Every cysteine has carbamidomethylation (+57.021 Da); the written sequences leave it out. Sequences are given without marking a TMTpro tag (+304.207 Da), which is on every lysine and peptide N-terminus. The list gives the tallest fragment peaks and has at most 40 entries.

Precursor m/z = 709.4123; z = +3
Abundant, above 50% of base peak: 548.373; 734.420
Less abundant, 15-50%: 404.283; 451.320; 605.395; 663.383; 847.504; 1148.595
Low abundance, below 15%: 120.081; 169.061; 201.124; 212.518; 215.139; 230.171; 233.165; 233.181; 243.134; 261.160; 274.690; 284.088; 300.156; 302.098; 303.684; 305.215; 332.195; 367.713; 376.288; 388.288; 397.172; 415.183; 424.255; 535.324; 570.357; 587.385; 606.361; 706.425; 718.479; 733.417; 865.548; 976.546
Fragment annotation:
451.32,y1 +K
548.37,y2 +P
274.69,y2^2+
605.40,y3 +G
718.48,y4 +I
865.55,y5 +F
404.28,b1 +V
535.32,b2 +M
606.36,b3 +A
663.38,b4 +G
734.42,b5 +A
847.50,b6 +L
976.55,b7 +E
1148.60,b9 +GD
587.39,y3-H2O
376.29,a1
706.43,a5
215.14,internal LE-CO
233.17,internal LF-CO
243.13,internal LE
261.16,internal LF
284.09,internal EGD-H2O
300.16,internal LEG
302.10,internal EGD
415.18,internal LEGD
120.08,imm F
305.22,whole tag
Call: VMAGALEGDLFIGPK
Confidence in the match: 0.65
Also possible: VMAGALEGDIFIGPK [0.35]
These differ only by I and L, which have the same mass.
Observed mass: 2125.215 Da

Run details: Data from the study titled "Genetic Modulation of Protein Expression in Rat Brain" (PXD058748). The sample was obtained from Rattus norvegicus. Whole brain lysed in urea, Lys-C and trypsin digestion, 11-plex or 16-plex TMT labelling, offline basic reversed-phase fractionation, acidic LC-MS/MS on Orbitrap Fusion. The sample: material: whole brain. Enzyme: trypsin. The measurements used Orbitrap Fusion as the mass spectrometer and HCD for fragmentation.